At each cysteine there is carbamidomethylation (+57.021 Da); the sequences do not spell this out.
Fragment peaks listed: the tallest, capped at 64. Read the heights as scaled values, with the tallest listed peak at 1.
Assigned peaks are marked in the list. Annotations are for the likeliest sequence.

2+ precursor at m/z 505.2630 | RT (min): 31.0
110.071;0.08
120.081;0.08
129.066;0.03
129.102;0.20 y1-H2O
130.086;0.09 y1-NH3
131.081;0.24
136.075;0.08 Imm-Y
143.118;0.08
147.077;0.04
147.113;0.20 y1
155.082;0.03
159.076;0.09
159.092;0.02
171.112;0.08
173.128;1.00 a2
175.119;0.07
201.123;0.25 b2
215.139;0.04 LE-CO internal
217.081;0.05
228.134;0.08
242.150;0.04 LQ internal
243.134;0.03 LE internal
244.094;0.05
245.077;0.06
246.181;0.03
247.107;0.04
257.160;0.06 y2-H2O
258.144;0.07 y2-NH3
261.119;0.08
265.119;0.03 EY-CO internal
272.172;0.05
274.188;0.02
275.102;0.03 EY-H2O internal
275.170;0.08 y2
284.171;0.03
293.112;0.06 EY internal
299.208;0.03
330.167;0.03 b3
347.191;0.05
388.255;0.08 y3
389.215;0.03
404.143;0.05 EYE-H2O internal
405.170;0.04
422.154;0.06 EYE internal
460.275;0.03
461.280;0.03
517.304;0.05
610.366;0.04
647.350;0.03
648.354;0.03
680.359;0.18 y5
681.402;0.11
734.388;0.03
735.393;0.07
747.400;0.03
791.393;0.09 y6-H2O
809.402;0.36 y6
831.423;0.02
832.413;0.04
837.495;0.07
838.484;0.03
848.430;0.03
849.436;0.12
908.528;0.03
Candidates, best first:
- SLEYELQK [very strong, 99%]
PTMs: none | Chemical formula: C45H72N10O16 | Monoisotopic mass: 1008.5128 Da | Share of listed intensity explained: 58% | Bond coverage: 5 of 7 | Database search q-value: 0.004 | Measured neutral mass: 1008.511 Da | Order not fixed by the main ion series: S1-L2, Y4-E5

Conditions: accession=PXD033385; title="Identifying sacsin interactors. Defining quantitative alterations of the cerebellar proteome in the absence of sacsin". The study's record names Homo sapiens and Mus musculus. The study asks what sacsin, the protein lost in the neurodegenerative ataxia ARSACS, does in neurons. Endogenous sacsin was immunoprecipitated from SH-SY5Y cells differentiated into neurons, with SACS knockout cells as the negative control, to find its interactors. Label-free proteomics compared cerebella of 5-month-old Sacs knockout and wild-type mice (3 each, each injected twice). Sample conditions: strain: C57BL/6; material: cerebellum; genotype: Sacs knockout; extract: whole tissue lysate (8 M urea); method: Orbitrap Exploris 480. The digestion used trypsin. The experiment used HCD for fragmentation.